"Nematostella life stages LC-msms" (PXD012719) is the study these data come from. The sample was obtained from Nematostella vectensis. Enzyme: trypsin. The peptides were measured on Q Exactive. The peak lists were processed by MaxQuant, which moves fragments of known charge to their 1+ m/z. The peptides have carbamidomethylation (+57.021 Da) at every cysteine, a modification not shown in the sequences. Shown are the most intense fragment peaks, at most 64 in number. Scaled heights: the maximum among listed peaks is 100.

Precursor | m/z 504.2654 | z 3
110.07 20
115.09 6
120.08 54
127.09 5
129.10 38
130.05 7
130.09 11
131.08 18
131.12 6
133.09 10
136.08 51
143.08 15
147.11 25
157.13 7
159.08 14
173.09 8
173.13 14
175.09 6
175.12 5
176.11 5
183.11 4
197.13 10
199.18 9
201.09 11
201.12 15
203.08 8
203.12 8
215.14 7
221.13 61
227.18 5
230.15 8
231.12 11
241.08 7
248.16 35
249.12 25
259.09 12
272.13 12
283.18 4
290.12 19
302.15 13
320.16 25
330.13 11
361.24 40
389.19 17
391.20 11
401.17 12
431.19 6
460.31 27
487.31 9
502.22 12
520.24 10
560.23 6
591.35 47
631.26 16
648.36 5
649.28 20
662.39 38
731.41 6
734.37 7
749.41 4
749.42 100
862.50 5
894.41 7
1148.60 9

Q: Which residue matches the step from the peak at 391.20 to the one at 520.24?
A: Gap: 129.04 | Match: glutamate (E) | Residue mass: 129.04

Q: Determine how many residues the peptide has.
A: It has 14 residues.

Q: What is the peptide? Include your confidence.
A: TFAAEEISAMVLTK (near certain)

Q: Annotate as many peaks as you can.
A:
mz,ion
749.42,y7
221.13,a2
120.08,imm F
591.35,y5
361.24,y3
662.39,y6
129.10,y1-H2O
248.16,y2
460.31,y4
147.11,y1
320.16,b3
249.12,b2
649.28,b6
290.12,int. SAM
131.08,int. SA-CO
389.19,int. SAMV
143.08,int. AA
201.12,int. IS
173.13,int. IS-CO
159.08,int. SA
302.15,b3-H2O
401.17,int. AAEE
272.13,int. AAE
259.09,int. EE
201.09,int. AE
391.20,b4
130.09,y1-NH3
330.13,int. AEE
231.12,int. MV
197.13,int. LT-H2O
520.24,b5
173.09,int. AE-CO
203.08,int. AM
230.15,y2-H2O
203.12,int. MV-CO
215.14,int. LT
241.08,int. EE-H2O
115.09,int. AA-CO
731.41,y7-H2O
175.09,int. AM-CO
862.50,y8
183.11,int. IS-H2O

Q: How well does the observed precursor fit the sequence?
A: Calculated m/z: 504.2656; error: -0.3 ppm.

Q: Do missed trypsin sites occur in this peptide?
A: None.

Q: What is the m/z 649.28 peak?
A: mz=649.28; ion=b6; description=the first 6 residues (TFAAEE), charge 1+

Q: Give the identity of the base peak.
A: You are looking at y7 at m/z 749.42, which corresponds to the last 7 residues (SAMVLTK), charge 1+.